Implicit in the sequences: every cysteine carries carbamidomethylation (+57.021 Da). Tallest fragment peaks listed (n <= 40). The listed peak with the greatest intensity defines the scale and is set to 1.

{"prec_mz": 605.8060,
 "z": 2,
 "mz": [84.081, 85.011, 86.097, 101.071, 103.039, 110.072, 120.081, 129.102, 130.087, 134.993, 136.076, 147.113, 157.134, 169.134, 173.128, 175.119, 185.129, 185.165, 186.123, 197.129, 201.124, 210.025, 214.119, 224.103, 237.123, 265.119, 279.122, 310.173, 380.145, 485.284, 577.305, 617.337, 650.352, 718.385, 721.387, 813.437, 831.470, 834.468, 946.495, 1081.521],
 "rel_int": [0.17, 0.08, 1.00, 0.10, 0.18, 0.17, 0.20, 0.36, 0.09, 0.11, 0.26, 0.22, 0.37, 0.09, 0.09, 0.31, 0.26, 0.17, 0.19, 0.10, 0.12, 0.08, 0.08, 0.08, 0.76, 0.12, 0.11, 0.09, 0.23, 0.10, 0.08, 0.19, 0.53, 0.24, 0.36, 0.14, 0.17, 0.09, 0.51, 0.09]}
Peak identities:
L/I immonium 86.097
a2 237.123
y8 946.495
y1 175.119
Y immonium 136.076
y6 718.385
b3 380.145
y5 617.337
y7 831.470
internal SL 201.124
b2 265.119
y4-H2O 485.284
Q immonium 101.071
internal SL-CO 173.128
Peptide candidates:
1. TYDLTNSLQR [confident]
Calculated monoisotopic mass: 1209.5990 Da; Error: -1.3 ppm; Share of listed intensity explained: 48%; Bond coverage: 5 of 9; From protein: Phosphatidylinositol-3-phosphatase SAC1 (SAC1, P32368); Protein positions: 129-138; Species: Saccharomyces cerevisiae; Precursor neutral mass: 1209.597 Da; Specificity: one end was not made by the enzyme

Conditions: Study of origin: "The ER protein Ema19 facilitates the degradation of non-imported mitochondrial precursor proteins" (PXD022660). The study covers Chlamydomonas reinhardtii and Saccharomyces cerevisiae. Experimental condition: material: cell lysate; medium: full medium with 2% glucose; extract: GFP-Trap co-immunoprecipitation, on-bead tryptic digest. The protease used was trypsin. Instrument of acquisition: Q Exactive HF. These are deconvoluted peaks, so an ion of higher charge, the precursor included, can appear at its 1+ m/z.